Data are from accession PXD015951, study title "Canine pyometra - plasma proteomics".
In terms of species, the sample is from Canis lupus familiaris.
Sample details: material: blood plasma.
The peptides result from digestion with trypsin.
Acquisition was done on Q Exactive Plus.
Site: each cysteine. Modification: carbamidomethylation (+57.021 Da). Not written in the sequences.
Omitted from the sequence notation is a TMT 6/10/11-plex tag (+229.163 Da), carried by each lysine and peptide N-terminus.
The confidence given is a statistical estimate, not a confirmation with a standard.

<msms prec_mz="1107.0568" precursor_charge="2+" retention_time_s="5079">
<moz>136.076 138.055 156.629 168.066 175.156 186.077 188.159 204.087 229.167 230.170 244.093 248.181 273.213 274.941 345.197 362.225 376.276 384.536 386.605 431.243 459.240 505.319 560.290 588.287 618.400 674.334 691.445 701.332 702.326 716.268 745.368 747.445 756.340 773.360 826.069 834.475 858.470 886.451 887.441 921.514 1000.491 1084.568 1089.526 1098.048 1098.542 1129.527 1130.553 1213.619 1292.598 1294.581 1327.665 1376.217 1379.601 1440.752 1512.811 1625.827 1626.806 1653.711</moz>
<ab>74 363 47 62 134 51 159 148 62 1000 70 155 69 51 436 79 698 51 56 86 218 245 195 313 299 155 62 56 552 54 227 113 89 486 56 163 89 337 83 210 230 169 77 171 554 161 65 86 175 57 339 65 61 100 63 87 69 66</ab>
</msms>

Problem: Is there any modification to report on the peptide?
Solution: None to report.

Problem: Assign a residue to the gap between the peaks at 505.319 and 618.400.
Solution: The step is 113.081; leucine or isoleucine (L/I) has residue mass 113.084 and matches it.

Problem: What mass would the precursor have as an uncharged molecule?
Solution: 2212.099 Da, the result of (m/z minus 1.00728) times 2.

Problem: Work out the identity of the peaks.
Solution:
136.076 → imm(Y)
230.170 → tag ion
244.093 → int(NE)
345.197 → b1
376.276 → y1
431.243 → a2
459.240 → b2
505.319 → y2
560.290 → a3
588.287 → b3
618.400 → y3
674.334 → a4
702.326 → b4
745.368 → a5
747.445 → y4
756.340 → b5-NH3
773.360 → b5
834.475 → y5
886.451 → b6
921.514 → y6
1000.491 → b7
1084.568 → y7
1098.048 → parent-H2O++
1098.542 → parent-NH3++
1129.527 → b8
1213.619 → y8
1292.598 → b9
1327.665 → y9
1379.601 → b10
1440.752 → y10
1625.827 → y12

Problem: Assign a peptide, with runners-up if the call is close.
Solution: DNENAINEYSSELEK
Probability: 99%
Runners-up: none close

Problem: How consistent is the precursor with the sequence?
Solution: The m/z calculates to 1107.0523, so the error is +4.0 ppm.

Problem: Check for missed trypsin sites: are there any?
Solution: Zero missed sites.

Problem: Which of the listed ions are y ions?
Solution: y1, y2, y3, y4, y5, y6, y7, y8, y9, y10 and y12.